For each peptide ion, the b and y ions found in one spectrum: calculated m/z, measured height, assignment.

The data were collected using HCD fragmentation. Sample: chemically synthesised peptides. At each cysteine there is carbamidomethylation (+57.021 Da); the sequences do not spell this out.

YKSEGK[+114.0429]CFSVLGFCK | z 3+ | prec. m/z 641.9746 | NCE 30
147.113 16 y1
292.166 28 b2
307.143 34 y2
312.662 3 y5++
379.198 4 b3
404.203 4 b6++
454.212 9 y3
484.219 4 b7++
508.240 9 b4
511.233 80 y4
557.753 9 b8++
601.269 8 b9++
624.317 100 y5
650.803 8 b10++
708.842 6 y11++
723.386 38 y6
735.856 4 b12++
807.400 12 b6
810.418 61 y7
816.879 25 y13++
880.927 8 y14++
957.486 27 y8
967.430 10 b7
1114.499 6 b8
1117.517 17 y9

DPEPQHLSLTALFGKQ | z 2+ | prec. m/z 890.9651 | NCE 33
147.076 36 y1
213.087 21 b2
275.171 52 y2
332.193 76 y3
342.130 27 b3
439.182 2 b4
452.712 2 b8++
479.261 59 y4
509.254 3 b9++
559.777 10 b10++
567.241 6 b5
592.345 17 y5
595.296 14 b11++
607.848 18 y11++
651.838 4 b12++
663.382 16 y6
704.300 16 b6
720.404 100 y13++
764.430 14 y7
784.925 5 y14++
817.384 21 b7
833.452 58 y15++
877.514 8 y8
904.416 9 b8
964.546 31 y9
1017.500 11 b9
1077.630 20 y10
1118.548 9 b10
1189.585 23 b11
1214.689 23 y11
1302.669 25 b12
1342.748 2 y12
1439.801 13 y13
1449.737 9 b13
1506.759 3 b14

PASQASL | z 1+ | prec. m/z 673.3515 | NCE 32
169.097 61 b2
219.134 13 y2
256.129 70 b3
290.171 18 y3
384.188 100 b4
455.225 83 b5
505.262 11 y5
542.257 27 b6

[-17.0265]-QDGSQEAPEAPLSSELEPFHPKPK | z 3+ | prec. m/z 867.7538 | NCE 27
147.113 5 y1
244.166 12 y2
284.088 5 b3
371.120 10 b4
469.313 14 y4
499.178 17 b5
606.372 3 y5
628.221 38 b6
698.367 3 y12++
699.258 8 b7
754.909 4 y13++
803.435 32 y14++
838.954 14 y15++
850.493 13 y7
903.475 4 y16++
952.002 100 y17++
979.536 4 y8
987.520 36 y18++
1052.042 13 y19++
1092.620 4 y9
1308.695 3 y11
1395.727 6 y12
1605.864 7 y14

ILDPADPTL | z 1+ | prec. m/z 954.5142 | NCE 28
227.175 6 b2
233.150 8 y2
330.202 83 y3
342.202 29 b3
439.255 4 b4
445.229 29 y4
510.292 13 b5
613.319 100 y6
625.319 80 b6
722.372 4 b7
728.346 22 y7
823.420 9 b8
841.430 1 y8

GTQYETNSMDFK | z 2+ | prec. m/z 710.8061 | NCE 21
147.113 10 y1
159.076 7 b2
287.135 30 b3
294.181 22 y2
409.208 19 y3
450.198 22 b4
486.211 1 y8++
540.249 9 y4
567.742 2 y9++
579.241 20 b5
627.281 18 y5
631.772 65 y10++
680.289 15 b6
682.295 6 y11++
741.324 27 y6
794.332 4 b7
842.371 68 y7
881.364 3 b8
971.414 72 y8
1012.404 2 b9
1127.431 9 b10
1134.477 100 y9
1262.536 7 y10
1274.499 3 b11

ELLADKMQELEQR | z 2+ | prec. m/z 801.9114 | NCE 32
175.119 62 y1
243.134 100 b2
303.178 42 y2
356.218 27 b3
427.255 8 b4
545.304 34 y4
588.788 18 y9++
624.306 33 y10++
674.347 25 y5
680.848 42 y11++
737.390 11 y12++
933.446 88 y7
1058.519 20 b9
1061.541 45 y8
1176.568 67 y9
1247.605 56 y10
1360.689 8 y11

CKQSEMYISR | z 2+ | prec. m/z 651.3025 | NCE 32
175.119 33 y1
262.151 20 y2
289.133 36 b2
375.235 9 y3
417.191 22 b3
538.298 16 y4
571.287 16 y9++
669.339 22 y5
798.381 22 y6
885.413 91 y7
1013.472 100 y8